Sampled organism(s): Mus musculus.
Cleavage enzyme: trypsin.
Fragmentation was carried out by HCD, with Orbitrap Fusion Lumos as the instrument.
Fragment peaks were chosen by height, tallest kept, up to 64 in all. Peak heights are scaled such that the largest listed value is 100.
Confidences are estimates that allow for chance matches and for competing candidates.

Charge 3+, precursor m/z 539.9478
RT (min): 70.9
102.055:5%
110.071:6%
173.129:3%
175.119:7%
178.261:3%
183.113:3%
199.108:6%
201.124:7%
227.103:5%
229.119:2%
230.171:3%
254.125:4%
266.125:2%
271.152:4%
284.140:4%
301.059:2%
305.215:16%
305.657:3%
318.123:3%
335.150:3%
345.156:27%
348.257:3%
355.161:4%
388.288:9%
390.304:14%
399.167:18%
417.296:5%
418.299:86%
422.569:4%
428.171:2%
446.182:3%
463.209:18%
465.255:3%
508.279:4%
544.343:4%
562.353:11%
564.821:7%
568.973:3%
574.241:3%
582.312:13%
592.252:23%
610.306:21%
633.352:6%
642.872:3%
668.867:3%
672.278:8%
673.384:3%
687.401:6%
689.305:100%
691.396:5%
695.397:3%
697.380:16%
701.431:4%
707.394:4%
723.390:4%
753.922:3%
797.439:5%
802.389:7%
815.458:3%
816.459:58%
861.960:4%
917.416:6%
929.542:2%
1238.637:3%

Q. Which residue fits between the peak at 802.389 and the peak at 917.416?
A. Gap: 115.027 | Match: aspartate (D) | Residue mass: 115.027

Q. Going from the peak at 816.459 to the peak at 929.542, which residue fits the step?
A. A residue mass of 113.084, that of leucine or isoleucine (L/I), matches the observed gap of 113.083.

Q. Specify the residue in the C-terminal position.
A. Residue: arginine (R).

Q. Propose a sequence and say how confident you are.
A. (+304.21)-LPWDIPEQC(+57.02)R (high)

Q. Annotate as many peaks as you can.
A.
175.119: y1
335.150: y2
463.209: y3
592.252: y4
689.305: y5
345.156: y5++
802.389: y6
917.416: y7
418.299: b1
701.431: b3
816.459: b4
929.542: b5
318.123: y2-NH3
446.182: y3-NH3
574.241: y4-H2O
672.278: y5-NH3
390.304: a1
199.108: internal PE-CO
201.124: internal DI-CO
227.103: internal PE
229.119: internal DI
284.140: internal PW
355.161: internal PEQ
399.167: internal PWD
102.055: imm E
305.215: cleaved tag

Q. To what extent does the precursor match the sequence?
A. Taking 539.9508 as the calculated m/z, the error equals -5.5 ppm.

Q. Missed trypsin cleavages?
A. None.